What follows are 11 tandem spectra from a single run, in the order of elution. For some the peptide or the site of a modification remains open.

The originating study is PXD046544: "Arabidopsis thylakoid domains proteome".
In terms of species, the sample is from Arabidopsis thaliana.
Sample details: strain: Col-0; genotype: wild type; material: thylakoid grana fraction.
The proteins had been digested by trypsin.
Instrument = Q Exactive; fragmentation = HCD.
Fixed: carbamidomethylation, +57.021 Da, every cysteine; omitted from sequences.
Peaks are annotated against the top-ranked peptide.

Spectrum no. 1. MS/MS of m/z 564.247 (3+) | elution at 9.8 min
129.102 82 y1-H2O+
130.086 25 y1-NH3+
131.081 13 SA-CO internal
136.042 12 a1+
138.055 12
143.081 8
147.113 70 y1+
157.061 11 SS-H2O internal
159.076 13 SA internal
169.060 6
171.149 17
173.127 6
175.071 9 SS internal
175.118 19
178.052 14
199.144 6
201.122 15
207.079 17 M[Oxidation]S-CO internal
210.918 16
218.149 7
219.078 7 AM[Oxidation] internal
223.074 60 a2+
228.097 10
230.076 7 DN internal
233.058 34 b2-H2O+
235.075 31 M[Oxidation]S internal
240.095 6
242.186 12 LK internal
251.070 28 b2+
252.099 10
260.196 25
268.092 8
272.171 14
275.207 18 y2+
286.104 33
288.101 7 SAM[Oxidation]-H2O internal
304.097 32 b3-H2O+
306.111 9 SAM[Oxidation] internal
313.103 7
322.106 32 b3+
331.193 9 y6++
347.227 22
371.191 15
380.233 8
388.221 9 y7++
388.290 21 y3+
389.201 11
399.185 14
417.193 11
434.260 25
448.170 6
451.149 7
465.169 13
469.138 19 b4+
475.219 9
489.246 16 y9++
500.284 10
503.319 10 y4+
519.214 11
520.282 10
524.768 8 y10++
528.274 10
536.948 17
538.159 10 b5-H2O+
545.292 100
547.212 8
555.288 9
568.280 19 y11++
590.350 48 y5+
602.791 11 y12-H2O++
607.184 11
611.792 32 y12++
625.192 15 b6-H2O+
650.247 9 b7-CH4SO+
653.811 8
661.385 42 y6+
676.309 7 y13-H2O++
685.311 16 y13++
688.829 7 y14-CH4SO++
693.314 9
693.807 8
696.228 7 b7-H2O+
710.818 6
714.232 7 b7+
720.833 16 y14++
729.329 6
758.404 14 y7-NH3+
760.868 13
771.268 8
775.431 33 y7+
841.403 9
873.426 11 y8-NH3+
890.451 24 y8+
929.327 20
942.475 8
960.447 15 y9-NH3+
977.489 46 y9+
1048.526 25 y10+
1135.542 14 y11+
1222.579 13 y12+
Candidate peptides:
- M[Dioxidation]SAM[Oxidation]SSASDNASDLKK (prob. 0.90)
Molecular formula: C64H111N19O30S2 | Intensity explained: 62% | Order not fixed by the main ion series: M1-S2

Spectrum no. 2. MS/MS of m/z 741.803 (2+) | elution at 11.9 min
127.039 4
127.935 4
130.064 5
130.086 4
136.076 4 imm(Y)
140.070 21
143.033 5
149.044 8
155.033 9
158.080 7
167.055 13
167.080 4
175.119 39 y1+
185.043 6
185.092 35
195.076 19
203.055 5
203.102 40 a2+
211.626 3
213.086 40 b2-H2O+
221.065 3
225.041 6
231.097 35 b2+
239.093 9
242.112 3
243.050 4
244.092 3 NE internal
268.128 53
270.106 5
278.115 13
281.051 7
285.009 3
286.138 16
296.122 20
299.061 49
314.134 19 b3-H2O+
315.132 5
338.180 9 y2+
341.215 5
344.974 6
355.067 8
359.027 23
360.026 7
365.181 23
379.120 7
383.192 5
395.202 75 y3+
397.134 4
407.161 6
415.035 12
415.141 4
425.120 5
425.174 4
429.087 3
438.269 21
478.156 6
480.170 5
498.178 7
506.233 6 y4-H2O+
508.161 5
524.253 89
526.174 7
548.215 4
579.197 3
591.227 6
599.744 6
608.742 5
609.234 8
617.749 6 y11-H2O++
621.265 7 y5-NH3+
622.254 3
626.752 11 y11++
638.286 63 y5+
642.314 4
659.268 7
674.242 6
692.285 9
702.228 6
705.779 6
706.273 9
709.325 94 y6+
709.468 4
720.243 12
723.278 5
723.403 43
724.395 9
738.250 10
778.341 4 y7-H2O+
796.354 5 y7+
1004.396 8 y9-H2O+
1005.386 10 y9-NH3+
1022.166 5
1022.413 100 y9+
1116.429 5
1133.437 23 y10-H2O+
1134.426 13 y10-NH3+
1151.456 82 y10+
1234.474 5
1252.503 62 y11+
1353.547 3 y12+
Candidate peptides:
- ETTEN[Ammonia-loss]ESANEGYR (prob. 0.70)

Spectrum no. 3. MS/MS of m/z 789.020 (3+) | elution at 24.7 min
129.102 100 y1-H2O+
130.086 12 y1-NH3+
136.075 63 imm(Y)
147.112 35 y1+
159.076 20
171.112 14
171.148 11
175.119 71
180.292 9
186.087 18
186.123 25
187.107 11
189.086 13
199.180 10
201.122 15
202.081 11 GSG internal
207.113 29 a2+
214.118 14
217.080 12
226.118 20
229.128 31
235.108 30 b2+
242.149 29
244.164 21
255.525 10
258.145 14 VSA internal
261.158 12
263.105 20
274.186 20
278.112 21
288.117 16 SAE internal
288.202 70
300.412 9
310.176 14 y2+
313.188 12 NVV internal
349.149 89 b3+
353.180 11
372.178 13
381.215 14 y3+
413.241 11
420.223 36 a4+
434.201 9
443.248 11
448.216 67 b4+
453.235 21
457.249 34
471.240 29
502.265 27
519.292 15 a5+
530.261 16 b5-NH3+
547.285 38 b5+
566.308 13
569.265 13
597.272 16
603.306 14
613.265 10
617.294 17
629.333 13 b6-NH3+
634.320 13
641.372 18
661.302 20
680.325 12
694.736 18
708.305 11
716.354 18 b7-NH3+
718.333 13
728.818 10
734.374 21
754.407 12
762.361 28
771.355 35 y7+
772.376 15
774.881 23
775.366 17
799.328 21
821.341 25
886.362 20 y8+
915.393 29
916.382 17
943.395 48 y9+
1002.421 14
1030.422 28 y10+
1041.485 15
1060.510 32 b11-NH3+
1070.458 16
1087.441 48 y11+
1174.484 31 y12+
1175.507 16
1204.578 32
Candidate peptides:
- AYNVVVSAEGSNSGSGS[Formyl]SSSEAYK (prob. 0.70)
- AYNVVVSAEGSNSGSGSSSS[Formyl]EAYK (prob. 0.05)
- AYNVVVSAEGSNSGSGSS[Formyl]SSEAYK (prob. 0.05)
- AYNVVVSAEGSNSGSGSSS[Formyl]SEAYK (prob. 0.05)

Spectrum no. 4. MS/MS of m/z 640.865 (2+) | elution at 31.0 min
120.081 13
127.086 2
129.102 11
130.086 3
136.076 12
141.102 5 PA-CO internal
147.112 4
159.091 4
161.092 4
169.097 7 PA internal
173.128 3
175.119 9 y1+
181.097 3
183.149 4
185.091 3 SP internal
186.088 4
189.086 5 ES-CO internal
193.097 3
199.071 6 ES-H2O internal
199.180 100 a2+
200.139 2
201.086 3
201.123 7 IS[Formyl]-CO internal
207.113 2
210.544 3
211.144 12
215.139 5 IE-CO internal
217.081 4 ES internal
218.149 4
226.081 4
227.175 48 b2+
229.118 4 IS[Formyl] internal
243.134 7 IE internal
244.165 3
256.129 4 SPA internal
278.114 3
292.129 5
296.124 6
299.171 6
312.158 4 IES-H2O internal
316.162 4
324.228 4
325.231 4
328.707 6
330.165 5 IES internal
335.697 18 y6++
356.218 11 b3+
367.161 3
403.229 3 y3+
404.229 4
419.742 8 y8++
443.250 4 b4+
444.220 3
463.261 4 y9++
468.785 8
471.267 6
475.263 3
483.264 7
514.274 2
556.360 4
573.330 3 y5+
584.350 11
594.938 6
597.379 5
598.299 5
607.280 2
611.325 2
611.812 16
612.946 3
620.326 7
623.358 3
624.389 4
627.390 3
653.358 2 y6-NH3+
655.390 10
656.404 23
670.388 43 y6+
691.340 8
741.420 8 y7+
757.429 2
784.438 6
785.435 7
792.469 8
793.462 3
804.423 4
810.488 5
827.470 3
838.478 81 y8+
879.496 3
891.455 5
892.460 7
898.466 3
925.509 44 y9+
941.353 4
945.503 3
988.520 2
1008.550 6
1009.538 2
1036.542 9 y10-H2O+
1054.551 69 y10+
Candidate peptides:
- LIESPAPGIIS[Formyl]R (prob. 0.85)
Molecular formula: C57H97N15O18 | Intensity explained: 59% | Order not fixed by the main ion series: G8-I9, I10-S11

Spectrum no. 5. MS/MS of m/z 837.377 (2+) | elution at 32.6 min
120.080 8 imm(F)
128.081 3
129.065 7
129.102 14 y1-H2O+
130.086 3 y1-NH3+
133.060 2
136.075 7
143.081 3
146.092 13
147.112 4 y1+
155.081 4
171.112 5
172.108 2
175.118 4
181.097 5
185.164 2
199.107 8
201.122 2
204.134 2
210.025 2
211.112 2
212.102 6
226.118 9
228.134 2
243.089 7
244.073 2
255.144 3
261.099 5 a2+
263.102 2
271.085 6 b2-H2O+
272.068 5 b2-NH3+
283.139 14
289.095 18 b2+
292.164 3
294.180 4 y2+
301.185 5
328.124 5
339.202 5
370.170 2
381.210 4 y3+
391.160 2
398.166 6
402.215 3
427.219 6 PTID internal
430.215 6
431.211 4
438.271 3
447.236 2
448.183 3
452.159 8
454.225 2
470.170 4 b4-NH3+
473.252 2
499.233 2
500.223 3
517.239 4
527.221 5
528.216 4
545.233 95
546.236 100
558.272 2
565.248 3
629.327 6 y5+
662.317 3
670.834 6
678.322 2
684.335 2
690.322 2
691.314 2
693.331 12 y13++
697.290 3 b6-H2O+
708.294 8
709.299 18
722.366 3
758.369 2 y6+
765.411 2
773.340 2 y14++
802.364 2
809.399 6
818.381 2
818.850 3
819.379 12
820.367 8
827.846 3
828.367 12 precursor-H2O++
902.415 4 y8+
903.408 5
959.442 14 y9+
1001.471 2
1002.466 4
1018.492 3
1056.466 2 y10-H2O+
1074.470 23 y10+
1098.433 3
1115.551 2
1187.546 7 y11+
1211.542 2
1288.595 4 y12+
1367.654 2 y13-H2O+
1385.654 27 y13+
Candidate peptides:
- QCPTIDGGSETFSFK (prob. 0.99)
Molecular formula: C72H108N18O26S | Intensity explained: 29% | Specificity: one end was not made by the enzyme | Order not fixed by the main ion series: G8-S9, T11-F12

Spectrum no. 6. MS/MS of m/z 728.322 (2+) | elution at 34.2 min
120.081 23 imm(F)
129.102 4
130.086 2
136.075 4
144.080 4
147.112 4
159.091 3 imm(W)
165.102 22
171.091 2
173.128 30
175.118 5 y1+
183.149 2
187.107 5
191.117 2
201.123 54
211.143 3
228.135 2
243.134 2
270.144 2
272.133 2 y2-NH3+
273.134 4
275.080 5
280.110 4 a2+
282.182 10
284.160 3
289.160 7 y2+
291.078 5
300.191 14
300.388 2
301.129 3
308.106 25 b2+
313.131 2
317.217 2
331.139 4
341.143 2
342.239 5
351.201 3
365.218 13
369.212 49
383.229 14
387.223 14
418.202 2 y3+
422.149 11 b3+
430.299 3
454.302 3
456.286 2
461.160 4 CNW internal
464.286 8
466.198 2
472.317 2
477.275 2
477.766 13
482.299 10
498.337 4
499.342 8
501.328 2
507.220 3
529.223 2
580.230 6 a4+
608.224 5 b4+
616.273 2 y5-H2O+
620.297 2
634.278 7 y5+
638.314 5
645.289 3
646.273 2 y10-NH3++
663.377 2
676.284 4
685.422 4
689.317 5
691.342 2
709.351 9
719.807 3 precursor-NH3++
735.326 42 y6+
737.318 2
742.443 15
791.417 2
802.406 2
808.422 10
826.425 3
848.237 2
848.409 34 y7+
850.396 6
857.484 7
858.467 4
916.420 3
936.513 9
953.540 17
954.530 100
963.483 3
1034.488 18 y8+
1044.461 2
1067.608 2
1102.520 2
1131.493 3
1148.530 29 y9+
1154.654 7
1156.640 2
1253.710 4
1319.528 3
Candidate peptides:
- FCNWITS[Formyl]TENR (prob. 0.65)
- FCNWITST[Formyl]ENR (prob. 0.20)

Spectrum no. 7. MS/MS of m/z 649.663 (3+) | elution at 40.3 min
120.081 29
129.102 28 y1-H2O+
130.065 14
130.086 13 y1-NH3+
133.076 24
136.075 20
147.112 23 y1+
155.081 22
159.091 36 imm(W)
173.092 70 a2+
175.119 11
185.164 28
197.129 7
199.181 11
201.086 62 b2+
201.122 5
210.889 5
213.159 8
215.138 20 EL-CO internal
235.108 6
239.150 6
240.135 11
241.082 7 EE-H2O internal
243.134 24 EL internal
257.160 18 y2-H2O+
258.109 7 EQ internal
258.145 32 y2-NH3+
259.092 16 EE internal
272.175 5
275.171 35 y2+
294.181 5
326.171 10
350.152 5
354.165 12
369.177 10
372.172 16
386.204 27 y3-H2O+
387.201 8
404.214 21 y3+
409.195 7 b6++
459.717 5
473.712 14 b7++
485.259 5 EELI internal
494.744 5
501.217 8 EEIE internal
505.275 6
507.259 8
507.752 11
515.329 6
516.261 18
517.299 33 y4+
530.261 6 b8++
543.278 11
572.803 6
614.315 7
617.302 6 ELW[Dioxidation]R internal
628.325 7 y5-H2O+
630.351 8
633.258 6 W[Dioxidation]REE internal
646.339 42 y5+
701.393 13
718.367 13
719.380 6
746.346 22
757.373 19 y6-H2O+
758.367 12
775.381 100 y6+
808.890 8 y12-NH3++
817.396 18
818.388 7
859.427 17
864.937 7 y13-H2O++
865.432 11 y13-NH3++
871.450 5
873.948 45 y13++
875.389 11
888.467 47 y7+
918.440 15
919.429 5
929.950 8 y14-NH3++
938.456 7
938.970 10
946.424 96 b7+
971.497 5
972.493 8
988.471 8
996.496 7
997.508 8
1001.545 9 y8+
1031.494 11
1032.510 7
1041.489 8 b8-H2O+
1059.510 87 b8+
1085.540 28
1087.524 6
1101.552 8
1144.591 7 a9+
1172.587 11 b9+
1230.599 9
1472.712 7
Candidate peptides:
- AELW[Dioxidation]REELIEEIEQK (prob. 0.85)
Molecular formula: C85H135N21O31 | Intensity explained: 62% | Order not fixed by the main ion series: A1-E2, L3-E6

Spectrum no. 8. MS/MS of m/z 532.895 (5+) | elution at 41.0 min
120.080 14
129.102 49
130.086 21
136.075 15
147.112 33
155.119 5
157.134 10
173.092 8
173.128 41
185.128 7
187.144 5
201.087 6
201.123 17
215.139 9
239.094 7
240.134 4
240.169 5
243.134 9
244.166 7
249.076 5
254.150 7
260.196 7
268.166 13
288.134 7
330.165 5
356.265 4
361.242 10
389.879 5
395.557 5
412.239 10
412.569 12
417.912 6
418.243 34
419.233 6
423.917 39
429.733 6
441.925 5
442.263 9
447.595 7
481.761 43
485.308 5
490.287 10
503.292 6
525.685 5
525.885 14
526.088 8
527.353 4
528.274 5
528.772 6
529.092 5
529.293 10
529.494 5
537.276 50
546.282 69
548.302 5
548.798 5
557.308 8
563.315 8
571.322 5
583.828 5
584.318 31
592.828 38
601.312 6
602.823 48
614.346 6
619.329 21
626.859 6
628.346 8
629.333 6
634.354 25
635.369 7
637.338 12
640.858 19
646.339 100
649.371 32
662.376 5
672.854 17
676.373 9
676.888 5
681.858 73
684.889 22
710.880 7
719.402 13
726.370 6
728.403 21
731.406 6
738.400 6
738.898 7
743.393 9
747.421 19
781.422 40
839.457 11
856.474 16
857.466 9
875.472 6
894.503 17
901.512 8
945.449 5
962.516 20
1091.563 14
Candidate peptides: no reliable match

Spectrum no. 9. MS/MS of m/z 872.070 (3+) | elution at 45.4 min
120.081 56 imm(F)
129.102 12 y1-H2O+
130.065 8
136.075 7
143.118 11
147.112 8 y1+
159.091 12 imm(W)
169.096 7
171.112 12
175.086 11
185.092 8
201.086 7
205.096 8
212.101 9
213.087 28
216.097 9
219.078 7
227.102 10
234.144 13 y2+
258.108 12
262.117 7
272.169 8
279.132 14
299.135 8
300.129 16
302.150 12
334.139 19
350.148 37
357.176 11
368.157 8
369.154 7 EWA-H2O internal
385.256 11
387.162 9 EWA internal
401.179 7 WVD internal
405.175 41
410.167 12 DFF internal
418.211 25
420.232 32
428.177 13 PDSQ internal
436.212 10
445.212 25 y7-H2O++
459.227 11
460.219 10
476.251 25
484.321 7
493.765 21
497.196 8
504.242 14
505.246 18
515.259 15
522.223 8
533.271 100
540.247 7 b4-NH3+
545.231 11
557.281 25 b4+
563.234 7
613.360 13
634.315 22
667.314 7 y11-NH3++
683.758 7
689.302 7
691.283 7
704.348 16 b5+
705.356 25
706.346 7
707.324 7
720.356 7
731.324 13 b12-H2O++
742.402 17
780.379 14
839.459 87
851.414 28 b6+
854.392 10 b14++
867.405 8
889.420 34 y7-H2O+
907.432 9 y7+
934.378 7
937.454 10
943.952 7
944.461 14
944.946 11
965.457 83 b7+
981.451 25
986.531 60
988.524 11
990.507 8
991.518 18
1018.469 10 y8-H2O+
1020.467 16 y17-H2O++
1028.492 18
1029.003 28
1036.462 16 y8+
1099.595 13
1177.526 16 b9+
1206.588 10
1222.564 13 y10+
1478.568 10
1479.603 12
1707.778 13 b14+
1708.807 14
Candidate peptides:
- RWVDFFNPDSQSVEWATPW[Dioxidation]SK (prob. 0.45)
- RWVDFFNPDSQSVEW[Dioxidation]ATPWSK (prob. 0.40)

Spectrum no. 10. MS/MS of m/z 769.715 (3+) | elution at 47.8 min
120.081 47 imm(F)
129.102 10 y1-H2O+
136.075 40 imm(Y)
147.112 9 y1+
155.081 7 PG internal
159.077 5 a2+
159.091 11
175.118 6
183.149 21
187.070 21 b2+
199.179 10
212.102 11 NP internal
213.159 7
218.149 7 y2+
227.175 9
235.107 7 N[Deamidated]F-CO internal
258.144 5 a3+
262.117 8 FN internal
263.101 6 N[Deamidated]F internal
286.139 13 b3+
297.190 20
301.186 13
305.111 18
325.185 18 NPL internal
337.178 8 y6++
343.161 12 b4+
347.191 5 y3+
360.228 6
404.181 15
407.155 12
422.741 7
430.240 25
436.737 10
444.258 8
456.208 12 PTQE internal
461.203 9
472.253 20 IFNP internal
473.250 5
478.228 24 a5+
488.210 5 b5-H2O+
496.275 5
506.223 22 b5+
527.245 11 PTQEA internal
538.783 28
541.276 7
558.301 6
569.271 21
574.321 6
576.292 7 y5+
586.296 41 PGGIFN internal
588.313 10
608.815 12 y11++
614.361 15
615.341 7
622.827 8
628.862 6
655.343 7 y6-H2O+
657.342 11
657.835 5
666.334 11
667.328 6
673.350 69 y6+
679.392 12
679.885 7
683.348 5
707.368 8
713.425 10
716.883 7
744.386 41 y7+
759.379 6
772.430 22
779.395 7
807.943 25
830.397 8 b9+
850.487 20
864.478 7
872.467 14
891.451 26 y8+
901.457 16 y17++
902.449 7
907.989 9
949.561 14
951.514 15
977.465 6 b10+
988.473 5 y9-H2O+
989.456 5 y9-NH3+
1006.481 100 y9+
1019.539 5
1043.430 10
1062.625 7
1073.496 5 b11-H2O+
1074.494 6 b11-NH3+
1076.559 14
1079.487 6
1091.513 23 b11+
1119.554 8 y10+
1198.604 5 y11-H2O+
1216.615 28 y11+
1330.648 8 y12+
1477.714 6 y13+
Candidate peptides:
- GEVGYPGGIFNPLN[Deamidated]FAPTQEAK (prob. 0.99)
Molecular formula: C106H155N25O33 | Intensity explained: 56% | Order not fixed by the main ion series: G1-E2, P6-I9, T18-Q19

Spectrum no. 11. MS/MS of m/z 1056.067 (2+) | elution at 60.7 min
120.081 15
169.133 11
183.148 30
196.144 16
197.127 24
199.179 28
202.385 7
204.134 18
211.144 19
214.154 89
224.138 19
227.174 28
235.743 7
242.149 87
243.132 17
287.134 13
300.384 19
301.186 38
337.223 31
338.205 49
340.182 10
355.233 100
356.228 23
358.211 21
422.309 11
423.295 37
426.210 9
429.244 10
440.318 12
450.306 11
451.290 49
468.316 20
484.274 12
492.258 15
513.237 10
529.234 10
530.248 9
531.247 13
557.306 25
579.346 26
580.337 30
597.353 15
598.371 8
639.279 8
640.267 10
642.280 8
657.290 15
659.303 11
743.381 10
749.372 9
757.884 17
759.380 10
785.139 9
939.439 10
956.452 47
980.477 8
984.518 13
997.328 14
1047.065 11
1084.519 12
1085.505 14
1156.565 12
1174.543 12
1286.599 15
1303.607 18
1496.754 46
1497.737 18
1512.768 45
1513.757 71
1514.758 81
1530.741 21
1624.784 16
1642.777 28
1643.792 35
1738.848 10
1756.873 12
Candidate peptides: unassigned